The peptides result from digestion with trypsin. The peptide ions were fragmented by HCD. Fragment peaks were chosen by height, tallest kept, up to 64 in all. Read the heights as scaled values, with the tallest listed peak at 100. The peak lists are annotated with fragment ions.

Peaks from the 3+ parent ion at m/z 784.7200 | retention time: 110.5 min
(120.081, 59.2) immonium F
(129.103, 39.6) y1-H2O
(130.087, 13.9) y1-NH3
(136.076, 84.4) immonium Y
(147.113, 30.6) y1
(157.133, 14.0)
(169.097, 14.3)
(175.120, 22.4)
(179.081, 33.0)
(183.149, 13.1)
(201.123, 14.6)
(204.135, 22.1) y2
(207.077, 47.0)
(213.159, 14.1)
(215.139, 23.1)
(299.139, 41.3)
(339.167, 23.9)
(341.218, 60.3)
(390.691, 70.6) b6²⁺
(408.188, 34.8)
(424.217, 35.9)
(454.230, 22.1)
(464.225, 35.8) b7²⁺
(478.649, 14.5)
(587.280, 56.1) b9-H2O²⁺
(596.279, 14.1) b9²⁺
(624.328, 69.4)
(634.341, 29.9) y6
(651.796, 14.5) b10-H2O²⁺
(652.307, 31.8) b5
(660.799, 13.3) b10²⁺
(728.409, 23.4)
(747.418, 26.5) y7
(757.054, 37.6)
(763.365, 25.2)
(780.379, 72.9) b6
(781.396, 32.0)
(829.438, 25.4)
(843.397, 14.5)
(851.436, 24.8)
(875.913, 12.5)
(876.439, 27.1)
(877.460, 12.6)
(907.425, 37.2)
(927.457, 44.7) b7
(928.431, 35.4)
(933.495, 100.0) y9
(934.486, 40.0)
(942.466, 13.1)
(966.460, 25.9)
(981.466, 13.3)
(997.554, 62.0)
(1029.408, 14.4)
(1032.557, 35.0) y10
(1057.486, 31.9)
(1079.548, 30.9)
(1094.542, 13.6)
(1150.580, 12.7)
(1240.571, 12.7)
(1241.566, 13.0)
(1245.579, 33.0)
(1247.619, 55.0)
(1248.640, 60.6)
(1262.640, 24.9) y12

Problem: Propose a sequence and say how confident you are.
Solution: (carb)-RHTDVQFYTEVGEITTDLGK, probability 99%

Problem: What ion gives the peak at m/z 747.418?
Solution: m/z 747.418 is due to y7, that is, the last 7 residues (ITTDLGK), charge 1+.

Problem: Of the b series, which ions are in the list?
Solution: b5, b6, b7, b9 and b10.